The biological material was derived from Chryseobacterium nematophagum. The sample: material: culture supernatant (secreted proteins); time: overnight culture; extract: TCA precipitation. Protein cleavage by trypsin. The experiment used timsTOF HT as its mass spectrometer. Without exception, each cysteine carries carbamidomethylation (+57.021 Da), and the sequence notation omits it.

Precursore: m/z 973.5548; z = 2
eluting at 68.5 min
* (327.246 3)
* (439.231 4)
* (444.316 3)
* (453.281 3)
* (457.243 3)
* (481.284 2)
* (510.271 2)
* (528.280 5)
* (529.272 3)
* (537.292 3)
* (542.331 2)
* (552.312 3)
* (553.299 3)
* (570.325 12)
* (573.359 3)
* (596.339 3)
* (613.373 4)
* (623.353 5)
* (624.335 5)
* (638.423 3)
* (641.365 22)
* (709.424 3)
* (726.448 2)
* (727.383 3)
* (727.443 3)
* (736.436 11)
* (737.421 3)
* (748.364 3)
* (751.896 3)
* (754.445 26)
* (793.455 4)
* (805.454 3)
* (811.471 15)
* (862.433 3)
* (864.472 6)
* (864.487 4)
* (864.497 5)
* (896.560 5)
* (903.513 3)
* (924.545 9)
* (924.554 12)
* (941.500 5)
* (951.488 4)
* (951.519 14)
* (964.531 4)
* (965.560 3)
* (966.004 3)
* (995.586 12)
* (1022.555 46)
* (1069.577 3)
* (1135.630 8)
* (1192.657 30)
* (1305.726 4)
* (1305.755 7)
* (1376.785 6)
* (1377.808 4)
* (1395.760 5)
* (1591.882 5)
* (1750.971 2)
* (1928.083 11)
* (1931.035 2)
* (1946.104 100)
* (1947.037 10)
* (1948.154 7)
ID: IGIASQALGIASGAYELALK
Confidence: 0.99
Chemical formula: C88H148N22O27
Monoisotopic mass: 1945.0884 Da
Share of listed intensity explained: 73%
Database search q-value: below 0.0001
Residues whose order the peaks leave open: I1-A4, S5-Q6, G13-A14, L17-K20
Assigned peaks: {"y4": 444.316, "a6": 542.331, "b6-H2O": 552.312, "b6-NH3": 553.299, "b6": 570.325, "y5": 573.359, "a7": 613.373, "b7-H2O": 623.353, "b7-NH3": 624.335, "b7": 641.365, "a8": 726.448, "y6": 736.436, "b8-NH3": 737.421, "b8": 754.445, "b9-H2O": 793.455, "b9": 811.471, "y8": 864.487, "a10": 896.560, "b10": 924.554, "y9": 951.519, "prec-H2O++": 964.531, "b11": 995.586, "y10": 1022.555, "y11": 1135.630, "y12": 1192.657, "y13": 1305.755, "y14": 1376.785, "y16": 1591.882, "prec": 1946.104}